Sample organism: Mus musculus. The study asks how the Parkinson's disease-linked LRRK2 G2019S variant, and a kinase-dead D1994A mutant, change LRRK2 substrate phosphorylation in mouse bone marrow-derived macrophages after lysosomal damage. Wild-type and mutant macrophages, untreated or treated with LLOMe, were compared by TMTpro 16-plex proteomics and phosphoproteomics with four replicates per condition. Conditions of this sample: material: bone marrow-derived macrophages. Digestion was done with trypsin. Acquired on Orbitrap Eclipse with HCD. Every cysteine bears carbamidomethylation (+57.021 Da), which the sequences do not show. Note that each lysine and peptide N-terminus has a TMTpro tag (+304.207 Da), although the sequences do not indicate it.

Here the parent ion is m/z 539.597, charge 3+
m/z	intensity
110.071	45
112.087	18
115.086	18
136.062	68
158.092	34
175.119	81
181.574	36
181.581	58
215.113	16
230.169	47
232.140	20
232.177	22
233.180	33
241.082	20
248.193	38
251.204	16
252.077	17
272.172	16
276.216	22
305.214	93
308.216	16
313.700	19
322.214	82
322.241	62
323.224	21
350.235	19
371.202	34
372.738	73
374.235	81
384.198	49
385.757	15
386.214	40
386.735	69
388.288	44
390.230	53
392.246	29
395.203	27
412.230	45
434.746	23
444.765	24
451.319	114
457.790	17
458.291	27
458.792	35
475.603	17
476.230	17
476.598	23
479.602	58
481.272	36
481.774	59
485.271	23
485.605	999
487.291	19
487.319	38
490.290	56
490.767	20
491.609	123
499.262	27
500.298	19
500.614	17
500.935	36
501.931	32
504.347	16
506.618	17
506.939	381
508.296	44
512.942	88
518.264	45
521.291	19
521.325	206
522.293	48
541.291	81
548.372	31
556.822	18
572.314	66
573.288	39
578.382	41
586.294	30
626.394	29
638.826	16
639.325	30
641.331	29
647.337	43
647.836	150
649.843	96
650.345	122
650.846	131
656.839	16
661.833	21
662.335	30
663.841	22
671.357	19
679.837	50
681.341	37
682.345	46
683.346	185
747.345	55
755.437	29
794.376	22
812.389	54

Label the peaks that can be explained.
175.12 y1 +R, 232.14 y2 +G, 476.23 y4 +PM(ox), 747.35 y7 +PSS, 573.29 y10^2 +LRE, 371.20 b3^2 +S(ph)LR, 158.09 y1-17, 215.11 y2-17, 412.23 y4-64, 499.26 y5-64, 586.29 y6-64, 683.35 y7-64, 812.39 y8-64, 541.29 y10-64^2, 487.32 b2-98, 322.21 b3-98^2, 386.74 b4-98^2, 522.29 b7-98^2, 506.94 precursor-98^3, 518.26 precursor-64^3, 112.09 immonium R-17, 305.21 cleaved tag

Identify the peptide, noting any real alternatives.
S(ph)LREPSSPM(ox)GR
Posterior probability: 99%
Also possible: n/a

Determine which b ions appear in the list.
b3.